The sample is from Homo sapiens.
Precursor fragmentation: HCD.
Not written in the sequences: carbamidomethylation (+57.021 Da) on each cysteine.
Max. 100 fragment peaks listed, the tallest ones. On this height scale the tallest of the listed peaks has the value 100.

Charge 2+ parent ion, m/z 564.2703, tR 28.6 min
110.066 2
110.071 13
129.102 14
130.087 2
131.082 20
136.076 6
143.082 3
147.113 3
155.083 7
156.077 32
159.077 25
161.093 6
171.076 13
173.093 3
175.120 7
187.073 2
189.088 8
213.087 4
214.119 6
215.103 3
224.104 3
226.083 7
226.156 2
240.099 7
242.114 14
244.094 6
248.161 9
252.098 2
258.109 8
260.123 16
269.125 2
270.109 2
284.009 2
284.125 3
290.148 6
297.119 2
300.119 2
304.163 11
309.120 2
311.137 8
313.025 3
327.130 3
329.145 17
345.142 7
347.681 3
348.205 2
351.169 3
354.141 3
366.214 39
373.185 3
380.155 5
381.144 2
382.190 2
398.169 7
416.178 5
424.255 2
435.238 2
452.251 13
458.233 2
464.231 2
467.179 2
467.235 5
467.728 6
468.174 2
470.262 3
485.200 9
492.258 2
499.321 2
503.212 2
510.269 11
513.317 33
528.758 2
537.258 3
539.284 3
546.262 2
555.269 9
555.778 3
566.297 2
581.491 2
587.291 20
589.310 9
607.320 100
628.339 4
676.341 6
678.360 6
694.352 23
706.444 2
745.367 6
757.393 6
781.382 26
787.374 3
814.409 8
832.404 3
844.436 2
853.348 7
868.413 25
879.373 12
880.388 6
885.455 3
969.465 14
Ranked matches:
* SATSSSPGSPIH (confidence 0.50)
* SATSSSPGSPLH (confidence 0.50)
Neutral mass: 1126.526 Da
Ion assignments for the first candidate: immonium H 110.071; a2 131.082; int(PG) 155.083; y1 156.077; b2 159.077; int(TS-CO) 161.093; int(TS-H2O) 171.076; int(AT) 173.093; int(TS) 189.088; b3-H2O 242.114; b3 260.123; y6^2 304.163; b4-H2O 329.145; y7^2 347.681; y3-H2O 348.205; y3 366.214; y8-H2O^2 382.190; b5-H2O 416.178; y4-H2O 435.238; int(PGSPI) 452.251; y5-H2O 492.258; b6-H2O 503.212; y5 510.269; prec-H2O^2 555.269; y6-H2O 589.310; y6 607.320; y7-H2O 676.341; y7 694.352; y8 781.382; y9 868.413; y10 969.465